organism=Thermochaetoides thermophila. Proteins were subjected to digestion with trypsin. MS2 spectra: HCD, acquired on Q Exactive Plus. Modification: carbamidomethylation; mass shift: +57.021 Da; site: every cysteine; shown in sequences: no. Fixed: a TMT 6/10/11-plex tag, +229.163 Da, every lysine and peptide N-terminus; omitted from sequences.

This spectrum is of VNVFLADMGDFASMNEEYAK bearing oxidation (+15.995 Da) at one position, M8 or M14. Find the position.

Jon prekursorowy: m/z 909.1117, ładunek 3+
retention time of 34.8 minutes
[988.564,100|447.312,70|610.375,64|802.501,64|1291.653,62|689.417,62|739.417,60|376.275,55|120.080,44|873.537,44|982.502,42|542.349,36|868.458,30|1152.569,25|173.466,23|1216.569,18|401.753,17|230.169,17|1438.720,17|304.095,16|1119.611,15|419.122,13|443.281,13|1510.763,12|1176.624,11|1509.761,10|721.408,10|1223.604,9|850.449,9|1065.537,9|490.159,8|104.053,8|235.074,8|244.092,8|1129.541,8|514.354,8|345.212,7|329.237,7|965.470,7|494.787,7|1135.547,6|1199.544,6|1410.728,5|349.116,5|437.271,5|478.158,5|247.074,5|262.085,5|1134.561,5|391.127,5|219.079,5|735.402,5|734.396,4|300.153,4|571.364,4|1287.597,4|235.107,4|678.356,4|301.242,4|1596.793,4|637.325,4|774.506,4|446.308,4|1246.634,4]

The modified residue is M14: VNVFLADMGDFASM[Oxidation]NEEYAK. On the basis of y8 at 1216.569, b10 at 1291.653 and b11 at 1438.720, the site that fits is M14, not M8.

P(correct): 0.99
Peak annotations: 104.05 imm(M), 120.08 imm(F), 219.08 int(DM-28), 230.17 cleaved tag, 235.07 int(SM[Oxidation]), 235.11 int(YA), 244.09 int(NE), 247.07 int(DM), 262.09 int(M[Oxidation]N), 300.15 int(LAD), 301.24 a1, 304.10 int(DMG), 329.24 b1, 349.12 int(SM[Oxidation]N), 376.28 y1, 391.13 int(M[Oxidation]NE), 419.12 int(DMGD), 443.28 b2, 447.31 y2, 478.16 int(SM[Oxidation]NE), 514.35 a3, 542.35 b3, 610.38 y3, 689.42 b4, 721.41 y4-18, 739.42 y4, 774.51 a5, 802.50 b5, 850.45 y5-18, 868.46 y5, 873.54 b6, 965.47 y6-17, 982.50 y6, 988.56 b7, 1065.54 y7-64, 1119.61 b8, 1129.54 y7, 1152.57 y8-64, 1176.62 b9, 1199.54 y8-17, 1216.57 y8, 1223.60 y9-64, 1287.60 y9, 1291.65 b10, 1410.73 a11, 1438.72 b11, 1509.76 b12, 1510.76 b12 isotope, 1596.79 b13